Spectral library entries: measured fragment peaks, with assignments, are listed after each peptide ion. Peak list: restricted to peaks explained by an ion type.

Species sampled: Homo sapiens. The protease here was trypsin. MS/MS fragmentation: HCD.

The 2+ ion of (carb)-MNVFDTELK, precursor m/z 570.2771
104.053 83 M immonium
120.080 13 F immonium
129.102 33 y1-H2O
130.087 18 y1-NH3
147.059 87 a1
147.113 47 y1
175.053 99 b1
260.197 53 y2
289.096 84 b2
328.112 13 internal DTE-H2O
346.125 25 internal DTE
490.286 38 y4
493.194 19 internal FDTE
605.316 31 y5
752.383 100 y6
851.450 27 y7
965.492 24 y8
Match confidence: 99%